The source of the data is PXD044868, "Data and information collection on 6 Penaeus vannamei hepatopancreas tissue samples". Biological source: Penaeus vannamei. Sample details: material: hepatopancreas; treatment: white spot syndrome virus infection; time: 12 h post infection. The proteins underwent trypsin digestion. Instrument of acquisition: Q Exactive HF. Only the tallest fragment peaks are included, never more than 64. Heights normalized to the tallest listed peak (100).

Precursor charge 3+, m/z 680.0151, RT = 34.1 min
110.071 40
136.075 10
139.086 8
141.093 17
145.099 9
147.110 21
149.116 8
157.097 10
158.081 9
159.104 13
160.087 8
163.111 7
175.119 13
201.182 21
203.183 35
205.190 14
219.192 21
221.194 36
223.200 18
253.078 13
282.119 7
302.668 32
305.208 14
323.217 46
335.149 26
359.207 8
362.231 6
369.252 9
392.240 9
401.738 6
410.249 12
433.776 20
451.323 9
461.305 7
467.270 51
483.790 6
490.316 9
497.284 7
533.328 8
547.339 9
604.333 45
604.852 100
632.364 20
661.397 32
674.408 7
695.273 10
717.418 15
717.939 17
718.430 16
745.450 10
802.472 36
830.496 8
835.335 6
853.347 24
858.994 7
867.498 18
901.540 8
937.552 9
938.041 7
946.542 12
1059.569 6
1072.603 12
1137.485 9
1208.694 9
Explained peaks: 175.12 [y1 +R], 335.15 [y2 +C[+57.0215]], 695.27 [y6], 853.35 [y8 +GT], 1137.49 [y12], 362.23 [b1 +[+304.2054]-G], 461.31 [b2 +V], 632.36 [b5 +GGG], 745.45 [b6 +L], 802.47 [b7 +G], 901.54 [b8 +V], 1072.60 [b11 +GGG], 835.34 [y8-H2O]
Call: [+304.2054]-GVGGGLGVGGGLGTGTSDC[+57.0215]R
How sure: confident
PTMs: an iTRAQ 8-plex tag on the N-terminus and carbamidomethylation on C19
Theoretical neutral mass: 2037.0216 Da
Precursor mass error: +0.9 ppm
Bonds covered: 11 of 19
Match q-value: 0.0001
Measured neutral mass: 2037.023 Da
Stretches of unproven order: G13-T14, G15-D18